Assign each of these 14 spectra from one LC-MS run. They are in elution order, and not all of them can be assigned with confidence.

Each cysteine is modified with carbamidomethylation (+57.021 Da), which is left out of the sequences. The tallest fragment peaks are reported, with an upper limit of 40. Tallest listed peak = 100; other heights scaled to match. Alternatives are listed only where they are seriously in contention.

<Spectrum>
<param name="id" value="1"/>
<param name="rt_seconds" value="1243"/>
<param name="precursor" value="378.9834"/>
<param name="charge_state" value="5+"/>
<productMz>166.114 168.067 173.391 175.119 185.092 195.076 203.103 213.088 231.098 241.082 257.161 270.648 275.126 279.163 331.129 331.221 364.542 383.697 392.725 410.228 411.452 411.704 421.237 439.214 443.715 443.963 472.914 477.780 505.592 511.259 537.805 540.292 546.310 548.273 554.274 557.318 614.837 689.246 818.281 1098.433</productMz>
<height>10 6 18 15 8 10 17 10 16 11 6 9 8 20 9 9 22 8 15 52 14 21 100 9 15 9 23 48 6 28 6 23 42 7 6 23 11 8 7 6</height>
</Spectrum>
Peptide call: TEEDGMHHLGGAVPERR
ID confidence: 0.99
Intensity explained: 73% | From protein: Esterase EstB (estB, A0A0D8FW47) | Protein's organism: Ferrimicrobium acidiphilum
What each peak is: 166.114 -> y2^2+, 175.119 -> y1, 203.103 -> a2, 213.088 -> b2-H2O, 231.098 -> b2, 270.648 -> y4-NH3^2+, 275.126 -> internal HH, 279.163 -> y4^2+, 331.221 -> y2, 364.542 -> y10^3+, 392.725 -> y7^2+, 410.228 -> y11^3+, 421.237 -> y8^2+, 472.914 -> y13^3+, 477.780 -> y9^2+, 511.259 -> y14^3+, 540.292 -> y4-NH3, 546.310 -> y10^2+, 554.274 -> y15^3+, 557.318 -> y4, 614.837 -> y11^2+

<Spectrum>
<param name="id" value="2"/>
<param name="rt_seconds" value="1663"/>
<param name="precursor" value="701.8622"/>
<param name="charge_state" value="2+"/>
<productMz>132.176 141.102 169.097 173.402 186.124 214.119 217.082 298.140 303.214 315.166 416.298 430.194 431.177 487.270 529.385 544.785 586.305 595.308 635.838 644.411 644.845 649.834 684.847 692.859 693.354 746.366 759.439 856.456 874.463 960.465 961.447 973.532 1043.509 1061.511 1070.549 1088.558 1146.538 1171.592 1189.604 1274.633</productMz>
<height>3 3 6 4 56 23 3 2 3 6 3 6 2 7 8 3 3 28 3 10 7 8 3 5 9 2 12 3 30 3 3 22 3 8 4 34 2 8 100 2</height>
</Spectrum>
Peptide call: NVTDVDDDILRK
ID confidence: 0.99
Intensity explained: 89% | From protein: L-cysteine:1D-myo-inositol 2-amino-2-deoxy-alpha-D-glucopyranoside ligase (mshC, A0A0D8FY50) | Protein's organism: Ferrimicrobium acidiphilum
What each peak is: 186.124 -> a2, 214.119 -> b2, 217.082 -> internal TD, 298.140 -> b3-NH3, 303.214 -> y2, 315.166 -> b3, 416.298 -> y3, 430.194 -> b4, 431.177 -> internal TDVD, 487.270 -> y8^2+, 529.385 -> y4, 544.785 -> y9^2+, 586.305 -> y10-H2O^2+, 595.308 -> y10^2+, 635.838 -> y11-H2O^2+, 644.411 -> y5, 644.845 -> y11^2+, 692.859 -> p-H2O^2+, 693.354 -> p-NH3^2+, 759.439 -> y6, 856.456 -> y7-H2O, 874.463 -> y7, 973.532 -> y8, 1070.549 -> y9-H2O, 1088.558 -> y9, 1171.592 -> y10-H2O, 1189.604 -> y10

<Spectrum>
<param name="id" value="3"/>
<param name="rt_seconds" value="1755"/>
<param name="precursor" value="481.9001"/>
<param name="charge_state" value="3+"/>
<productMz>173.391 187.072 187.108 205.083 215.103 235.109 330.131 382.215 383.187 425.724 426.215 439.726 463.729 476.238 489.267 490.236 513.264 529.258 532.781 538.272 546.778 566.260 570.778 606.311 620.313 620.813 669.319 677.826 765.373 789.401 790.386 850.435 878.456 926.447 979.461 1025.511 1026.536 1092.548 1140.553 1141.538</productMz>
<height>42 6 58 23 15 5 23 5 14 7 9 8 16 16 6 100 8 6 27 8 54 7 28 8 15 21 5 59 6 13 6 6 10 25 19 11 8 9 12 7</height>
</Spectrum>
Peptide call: no reliable match

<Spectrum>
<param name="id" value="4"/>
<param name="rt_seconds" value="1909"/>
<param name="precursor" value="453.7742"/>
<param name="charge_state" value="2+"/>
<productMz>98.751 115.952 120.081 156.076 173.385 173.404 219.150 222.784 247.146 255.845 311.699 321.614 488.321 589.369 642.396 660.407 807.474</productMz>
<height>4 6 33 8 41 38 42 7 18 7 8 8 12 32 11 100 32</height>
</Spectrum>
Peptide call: VFATLISR
ID confidence: 0.99
Intensity explained: 69% | From protein: Undecaprenyl-phosphate mannosyltransferase (FEAC_03130, A0A0D8FXR4) | Protein's organism: Ferrimicrobium acidiphilum
What each peak is: 120.081 -> F immonium, 219.150 -> a2, 247.146 -> b2, 488.321 -> y4, 589.369 -> y5, 642.396 -> y6-H2O, 660.407 -> y6, 807.474 -> y7

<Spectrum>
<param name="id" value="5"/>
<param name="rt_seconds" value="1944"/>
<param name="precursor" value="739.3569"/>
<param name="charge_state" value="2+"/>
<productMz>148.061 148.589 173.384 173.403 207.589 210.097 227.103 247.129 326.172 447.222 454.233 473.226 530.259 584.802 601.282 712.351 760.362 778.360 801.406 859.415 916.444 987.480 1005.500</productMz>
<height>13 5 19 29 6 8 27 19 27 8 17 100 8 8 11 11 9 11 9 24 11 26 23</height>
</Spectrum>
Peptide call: FVETAETVGAPEVE
ID confidence: 0.90
Intensity explained: 74% | From protein: HTH-type transcriptional activator CmpR (cmpR1, A0A0D8FX75) | Protein's organism: Ferrimicrobium acidiphilum
What each peak is: 148.061 -> y1, 227.103 -> internal PE, 247.129 -> y2, 326.172 -> internal PEV, 473.226 -> y4, 530.259 -> b5-H2O, 601.282 -> y6, 760.362 -> b7-H2O, 778.360 -> b7, 801.406 -> y8, 859.415 -> b8-H2O, 916.444 -> b9-H2O, 987.480 -> b10-H2O, 1005.500 -> b10

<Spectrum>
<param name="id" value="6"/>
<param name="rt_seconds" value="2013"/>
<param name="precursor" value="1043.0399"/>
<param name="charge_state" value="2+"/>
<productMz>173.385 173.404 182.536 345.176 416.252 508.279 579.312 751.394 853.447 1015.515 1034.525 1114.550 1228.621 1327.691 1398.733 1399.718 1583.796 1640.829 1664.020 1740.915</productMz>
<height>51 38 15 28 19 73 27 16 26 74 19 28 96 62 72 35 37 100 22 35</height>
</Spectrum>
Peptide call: unidentified

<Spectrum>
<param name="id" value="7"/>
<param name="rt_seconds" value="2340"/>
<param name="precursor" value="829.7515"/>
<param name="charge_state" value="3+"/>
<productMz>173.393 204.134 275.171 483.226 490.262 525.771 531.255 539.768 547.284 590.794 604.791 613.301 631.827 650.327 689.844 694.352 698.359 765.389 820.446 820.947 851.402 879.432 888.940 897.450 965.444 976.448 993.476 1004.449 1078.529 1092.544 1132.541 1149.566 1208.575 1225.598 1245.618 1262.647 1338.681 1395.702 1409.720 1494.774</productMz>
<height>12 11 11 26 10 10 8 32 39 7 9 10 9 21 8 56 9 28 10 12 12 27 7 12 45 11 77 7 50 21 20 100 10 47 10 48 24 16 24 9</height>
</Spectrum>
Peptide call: GHLDNISNNLFLGVNNAFGSQAGK
ID confidence: 0.99
Intensity explained: 94% | From protein: aconitate hydratase (acoA3, A0A0D8FRU2) | Protein's organism: Ferrimicrobium acidiphilum
What each peak is: 204.134 -> y2, 275.171 -> y3, 483.226 -> b9^2+, 490.262 -> y5, 531.255 -> b10-NH3^2+, 539.768 -> b10^2+, 547.284 -> y6, 604.791 -> b11-NH3^2+, 613.301 -> b11^2+, 631.827 -> y13^2+, 650.327 -> b6, 689.844 -> b13-NH3^2+, 694.352 -> y7, 698.359 -> b13^2+, 765.389 -> y8, 851.402 -> b8, 879.432 -> y9, 888.940 -> b17-NH3^2+, 897.450 -> b17^2+, 965.444 -> b9, 976.448 -> y10-NH3, 993.476 -> y10, 1078.529 -> b10, 1092.544 -> y11, 1132.541 -> y12-NH3, 1149.566 -> y12, 1208.575 -> b11-NH3, 1225.598 -> b11, 1245.618 -> y13-NH3, 1262.647 -> y13, 1338.681 -> b12, 1395.702 -> b13, 1409.720 -> y14, 1494.774 -> b14

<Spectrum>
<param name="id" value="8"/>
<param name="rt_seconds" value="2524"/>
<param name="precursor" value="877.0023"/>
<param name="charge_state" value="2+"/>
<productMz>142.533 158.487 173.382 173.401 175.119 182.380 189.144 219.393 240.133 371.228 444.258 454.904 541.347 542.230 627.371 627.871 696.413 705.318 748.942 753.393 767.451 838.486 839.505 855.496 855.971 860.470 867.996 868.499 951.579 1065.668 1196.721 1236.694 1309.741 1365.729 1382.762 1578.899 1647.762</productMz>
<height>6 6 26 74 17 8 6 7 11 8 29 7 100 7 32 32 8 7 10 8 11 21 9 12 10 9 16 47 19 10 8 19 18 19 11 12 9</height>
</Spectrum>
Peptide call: GSLLEGDLLAALRPATR
ID confidence: 0.90
Intensity explained: 66% | From protein: L-lysine--8-amino-7-oxononanoate transaminase (bioK2, A0A0D8FS89) | Protein's organism: Ferrimicrobium acidiphilum
What each peak is: 175.119 -> y1, 240.133 -> b3-H2O, 371.228 -> b4, 444.258 -> y4, 541.347 -> y10^2+, 627.371 -> y12^2+, 627.871 -> y12^2+ iso1, 696.413 -> y6-NH3, 767.451 -> y7-NH3, 838.486 -> y8-NH3, 867.996 -> p-H2O^2+, 868.499 -> p-NH3^2+, 951.579 -> y9-NH3, 1196.721 -> y11, 1236.694 -> y12-NH3, 1309.741 -> b13, 1365.729 -> y13-NH3, 1382.762 -> y13, 1578.899 -> b16

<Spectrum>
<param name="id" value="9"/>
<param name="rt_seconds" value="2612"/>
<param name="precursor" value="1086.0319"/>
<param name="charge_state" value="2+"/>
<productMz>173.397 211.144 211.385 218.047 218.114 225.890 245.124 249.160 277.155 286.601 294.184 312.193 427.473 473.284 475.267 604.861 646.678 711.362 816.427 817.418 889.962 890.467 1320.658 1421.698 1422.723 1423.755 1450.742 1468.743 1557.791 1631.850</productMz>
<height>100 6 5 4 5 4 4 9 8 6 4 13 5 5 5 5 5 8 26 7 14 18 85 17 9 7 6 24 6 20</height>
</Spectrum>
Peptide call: unidentified

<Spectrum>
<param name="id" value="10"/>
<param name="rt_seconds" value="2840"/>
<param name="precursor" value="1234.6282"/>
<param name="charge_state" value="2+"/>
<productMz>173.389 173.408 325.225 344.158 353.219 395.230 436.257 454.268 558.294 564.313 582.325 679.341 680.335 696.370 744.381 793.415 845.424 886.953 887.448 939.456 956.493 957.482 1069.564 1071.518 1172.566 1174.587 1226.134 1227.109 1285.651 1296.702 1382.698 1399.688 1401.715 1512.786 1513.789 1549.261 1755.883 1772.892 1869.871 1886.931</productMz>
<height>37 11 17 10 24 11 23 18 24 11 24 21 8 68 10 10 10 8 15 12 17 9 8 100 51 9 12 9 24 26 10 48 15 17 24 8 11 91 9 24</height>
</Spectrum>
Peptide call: not identified

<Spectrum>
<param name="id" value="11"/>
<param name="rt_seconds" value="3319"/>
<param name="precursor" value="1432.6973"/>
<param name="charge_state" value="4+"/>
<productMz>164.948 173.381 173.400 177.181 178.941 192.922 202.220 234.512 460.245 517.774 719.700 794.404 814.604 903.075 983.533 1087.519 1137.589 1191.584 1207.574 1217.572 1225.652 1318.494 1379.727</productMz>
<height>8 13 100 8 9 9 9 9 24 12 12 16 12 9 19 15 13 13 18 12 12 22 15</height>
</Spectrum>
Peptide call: unknown

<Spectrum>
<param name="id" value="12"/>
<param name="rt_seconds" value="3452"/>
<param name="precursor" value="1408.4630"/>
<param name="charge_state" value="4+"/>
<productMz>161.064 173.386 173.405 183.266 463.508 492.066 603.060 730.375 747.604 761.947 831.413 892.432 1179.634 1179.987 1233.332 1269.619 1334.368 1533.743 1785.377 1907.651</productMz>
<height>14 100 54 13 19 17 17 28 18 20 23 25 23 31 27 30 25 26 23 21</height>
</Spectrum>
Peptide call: no peptide assigned

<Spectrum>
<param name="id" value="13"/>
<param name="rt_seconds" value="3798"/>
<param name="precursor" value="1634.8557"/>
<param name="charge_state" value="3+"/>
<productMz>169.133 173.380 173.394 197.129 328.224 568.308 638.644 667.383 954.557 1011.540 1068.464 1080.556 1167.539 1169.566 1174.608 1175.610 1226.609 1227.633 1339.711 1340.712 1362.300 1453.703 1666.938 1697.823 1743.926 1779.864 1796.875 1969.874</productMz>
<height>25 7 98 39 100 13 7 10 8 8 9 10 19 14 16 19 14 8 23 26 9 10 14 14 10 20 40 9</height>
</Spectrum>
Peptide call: unknown

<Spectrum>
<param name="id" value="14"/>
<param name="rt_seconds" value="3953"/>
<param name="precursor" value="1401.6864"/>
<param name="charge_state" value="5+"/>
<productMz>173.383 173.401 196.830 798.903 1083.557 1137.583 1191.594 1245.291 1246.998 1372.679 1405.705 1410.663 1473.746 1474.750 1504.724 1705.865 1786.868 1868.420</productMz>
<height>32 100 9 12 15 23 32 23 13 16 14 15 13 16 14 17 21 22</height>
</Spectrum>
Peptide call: unknown

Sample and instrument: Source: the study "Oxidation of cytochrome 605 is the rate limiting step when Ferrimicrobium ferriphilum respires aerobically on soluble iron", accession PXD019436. Sample from Ferrimicrobium acidiphilum DSM 19497. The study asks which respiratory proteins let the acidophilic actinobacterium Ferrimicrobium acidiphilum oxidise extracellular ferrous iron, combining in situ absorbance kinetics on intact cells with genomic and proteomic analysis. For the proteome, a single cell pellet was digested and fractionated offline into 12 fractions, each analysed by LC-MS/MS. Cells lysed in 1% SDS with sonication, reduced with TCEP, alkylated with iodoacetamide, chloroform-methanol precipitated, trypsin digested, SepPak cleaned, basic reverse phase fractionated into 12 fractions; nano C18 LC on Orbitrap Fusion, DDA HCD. Experimental condition: run type: fraction series; strain: DSM 19497; material: cells; fraction: basic reverse phase fraction 04. Cleavage enzyme: trypsin. Instrument = Orbitrap Fusion; fragmentation = HCD.